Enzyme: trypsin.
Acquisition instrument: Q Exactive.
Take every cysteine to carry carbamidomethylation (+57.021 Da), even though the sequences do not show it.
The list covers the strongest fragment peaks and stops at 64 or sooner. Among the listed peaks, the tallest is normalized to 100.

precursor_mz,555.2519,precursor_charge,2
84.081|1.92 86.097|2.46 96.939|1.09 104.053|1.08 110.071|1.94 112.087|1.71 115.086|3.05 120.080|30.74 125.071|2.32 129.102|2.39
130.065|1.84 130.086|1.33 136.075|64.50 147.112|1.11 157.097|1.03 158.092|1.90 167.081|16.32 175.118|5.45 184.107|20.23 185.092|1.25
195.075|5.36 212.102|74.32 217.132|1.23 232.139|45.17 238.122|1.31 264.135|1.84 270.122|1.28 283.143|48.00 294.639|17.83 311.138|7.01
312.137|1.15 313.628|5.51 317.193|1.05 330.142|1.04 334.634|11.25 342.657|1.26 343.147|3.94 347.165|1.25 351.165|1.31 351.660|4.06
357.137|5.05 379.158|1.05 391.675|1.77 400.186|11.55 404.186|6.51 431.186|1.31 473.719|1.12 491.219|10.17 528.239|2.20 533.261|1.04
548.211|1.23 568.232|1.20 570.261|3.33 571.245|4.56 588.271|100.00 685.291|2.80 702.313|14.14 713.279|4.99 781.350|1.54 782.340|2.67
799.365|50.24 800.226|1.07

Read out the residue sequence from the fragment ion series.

A neutral mass of 1108.489 Da follows from the precursor at m/z 555.2519 with charge 2+.

Start at 19.018 (water plus a proton) and follow the y series from the C-terminus:
y1 175.118: +156.100 = R
y2 232.139: +57.021 = G
y3 347.165: +115.026 = D
y4 404.186: +57.021 = G
y5 491.219: +87.033 = S
y6 588.271: +97.052 = P
y7 702.313: +114.042 = N
y8 799.365: +97.052 = P
From the last y ion to the whole peptide (MH+): 310.13 = a gap that could be F + Y

That gives (310.13 Da)PNPSGDGR; these steps do not settle the rest.

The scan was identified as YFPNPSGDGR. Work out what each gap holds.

YF weighs 310.132, for the gap of 310.13.
Whole peptide: calculated 1108.494 Da, measured 1108.489.

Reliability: 0.99
Assigned peaks: y(1) (175.118) | y(2) (232.139) | y(3) (347.165) | y(4) (404.186) | y(5) (491.219) | y(6) (588.271) | y(6)^2 (294.639) | y(7) (702.313) | y(7)^2 (351.660) | y(8) (799.365) | y(8)^2 (400.186) | y(9)^2 (473.719) | b(2) (311.138) | y(1)-NH3 (158.092) | y(3)-NH3 (330.142) | y(6)-H2O (570.261) | y(6)-NH3 (571.245) | y(7)-NH3 (685.291) | y(7)-H2O^2 (342.657) | y(7)-NH3^2 (343.147) | y(8)-H2O (781.350) | y(8)-NH3 (782.340) | y(8)-NH3^2 (391.675) | a(2) (283.143) | internal PS-CO (157.097) | internal PS-H2O (167.081) | internal PN-CO (184.107) | internal PS (185.092) | internal PN (212.102) | internal PSGD (357.137) | internal PNPSGD (568.232) | immonium R-NH3 (112.087) | immonium F (120.080) | immonium Y (136.075)